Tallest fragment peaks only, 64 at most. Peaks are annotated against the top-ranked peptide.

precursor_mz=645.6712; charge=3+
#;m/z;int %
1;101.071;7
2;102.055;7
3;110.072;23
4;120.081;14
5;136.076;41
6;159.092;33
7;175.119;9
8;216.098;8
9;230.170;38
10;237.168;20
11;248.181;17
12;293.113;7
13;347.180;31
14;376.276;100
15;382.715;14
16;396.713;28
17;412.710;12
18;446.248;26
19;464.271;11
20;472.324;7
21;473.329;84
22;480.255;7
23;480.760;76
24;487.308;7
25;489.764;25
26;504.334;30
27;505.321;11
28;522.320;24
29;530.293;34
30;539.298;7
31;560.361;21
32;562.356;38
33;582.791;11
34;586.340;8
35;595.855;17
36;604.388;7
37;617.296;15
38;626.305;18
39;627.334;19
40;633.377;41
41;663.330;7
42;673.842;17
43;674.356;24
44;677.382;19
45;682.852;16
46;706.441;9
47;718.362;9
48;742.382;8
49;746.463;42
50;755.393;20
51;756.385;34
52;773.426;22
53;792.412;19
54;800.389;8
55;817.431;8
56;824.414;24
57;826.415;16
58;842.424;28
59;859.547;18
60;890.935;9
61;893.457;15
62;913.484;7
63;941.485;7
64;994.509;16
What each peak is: 376.276 y1, 136.076 Imm-Y, 230.170 tag ion, 562.356 y2, 159.092 Imm-W, 842.424 b5, 824.414 b5-H2O, 755.393 b4, 677.382 y3, 792.412 y4, 627.334 b3, 994.509 y6, 893.457 y5, 120.081 Imm-F, 464.271 b2, 101.071 Imm-Q, 941.485 b6
Peptide: [TMT6plex]-FSYQSVTTDDWK[TMT6plex] (prob. 99%)
Theoretical neutral mass: 1933.9827 Da | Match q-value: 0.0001 | Taxon: Rattus norvegicus | Measured neutral mass: 1933.992 Da

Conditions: Species: Rattus norvegicus. Proteolysis was carried out with trypsin. Acquisition: HCD on Q Exactive HF.